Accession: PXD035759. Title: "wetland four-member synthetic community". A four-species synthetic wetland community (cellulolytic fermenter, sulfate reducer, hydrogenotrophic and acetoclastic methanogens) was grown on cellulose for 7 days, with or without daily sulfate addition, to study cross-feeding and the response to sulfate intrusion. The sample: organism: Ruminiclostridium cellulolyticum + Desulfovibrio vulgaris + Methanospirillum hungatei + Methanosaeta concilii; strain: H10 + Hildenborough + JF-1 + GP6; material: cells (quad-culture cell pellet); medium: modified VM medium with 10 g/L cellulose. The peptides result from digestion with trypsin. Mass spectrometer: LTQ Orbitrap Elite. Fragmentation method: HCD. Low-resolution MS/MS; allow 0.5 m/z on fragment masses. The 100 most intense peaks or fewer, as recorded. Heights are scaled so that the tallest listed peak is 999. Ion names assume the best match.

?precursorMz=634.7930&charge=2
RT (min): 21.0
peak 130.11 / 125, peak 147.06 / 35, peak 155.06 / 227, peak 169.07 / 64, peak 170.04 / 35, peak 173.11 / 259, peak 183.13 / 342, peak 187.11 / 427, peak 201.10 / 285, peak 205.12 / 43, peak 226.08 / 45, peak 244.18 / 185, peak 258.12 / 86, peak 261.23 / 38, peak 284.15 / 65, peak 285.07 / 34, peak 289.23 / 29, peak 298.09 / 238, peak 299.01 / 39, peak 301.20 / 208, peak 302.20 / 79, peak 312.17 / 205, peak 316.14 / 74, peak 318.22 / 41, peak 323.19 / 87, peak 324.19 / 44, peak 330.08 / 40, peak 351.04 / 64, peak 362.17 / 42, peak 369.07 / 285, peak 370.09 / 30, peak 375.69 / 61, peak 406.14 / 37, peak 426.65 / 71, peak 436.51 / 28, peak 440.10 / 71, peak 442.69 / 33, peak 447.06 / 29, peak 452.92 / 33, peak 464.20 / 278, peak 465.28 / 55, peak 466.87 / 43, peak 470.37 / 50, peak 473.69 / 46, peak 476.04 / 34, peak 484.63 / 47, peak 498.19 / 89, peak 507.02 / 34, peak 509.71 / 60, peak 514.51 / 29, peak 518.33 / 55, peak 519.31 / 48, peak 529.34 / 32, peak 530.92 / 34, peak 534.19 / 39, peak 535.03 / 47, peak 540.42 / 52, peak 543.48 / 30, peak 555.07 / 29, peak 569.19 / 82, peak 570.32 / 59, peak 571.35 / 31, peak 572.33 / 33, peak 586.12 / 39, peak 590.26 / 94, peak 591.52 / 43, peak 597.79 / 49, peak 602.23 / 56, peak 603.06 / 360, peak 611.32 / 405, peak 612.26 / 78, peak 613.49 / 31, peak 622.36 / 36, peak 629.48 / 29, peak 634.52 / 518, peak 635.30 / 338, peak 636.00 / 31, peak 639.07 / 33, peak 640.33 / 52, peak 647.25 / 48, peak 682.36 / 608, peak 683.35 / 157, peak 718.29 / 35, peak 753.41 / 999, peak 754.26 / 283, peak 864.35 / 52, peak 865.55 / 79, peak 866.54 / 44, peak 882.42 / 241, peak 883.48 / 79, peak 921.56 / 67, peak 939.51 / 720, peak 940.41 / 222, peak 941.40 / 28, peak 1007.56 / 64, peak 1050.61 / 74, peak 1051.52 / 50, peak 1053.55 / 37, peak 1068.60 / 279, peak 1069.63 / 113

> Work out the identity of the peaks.
147.06 → y1
244.18 → y2
301.20 → y3
464.20 → y4
611.32 → y5
682.36 → y6
753.41 → y7
882.42 → y8
939.51 → y9
1068.60 → y10
201.10 → b2
330.08 → b3
130.11 → y1-NH3
284.15 → y3-NH3
183.13 → b2-H2O
312.17 → b3-H2O
369.07 → b4-H2O
498.19 → b5-H2O
569.19 → b6-H2O
640.33 → b7-H2O
173.11 → a2
370.09 → b4-H2O isotope
465.28 → y4 isotope
612.26 → y5 isotope
683.35 → y6 isotope
754.26 → y7 isotope
883.48 → y8 isotope
940.41 → y9 isotope
1069.63 → y10 isotope

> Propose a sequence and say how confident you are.
EAEGEAAFYGPK - very high

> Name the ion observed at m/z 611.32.
The ion at m/z 611.32 is y5, corresponding to the last 5 residues (FYGPK), charge 1+.

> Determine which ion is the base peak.
What appears at m/z 753.41 is y7, namely the last 7 residues (AAFYGPK), charge 1+.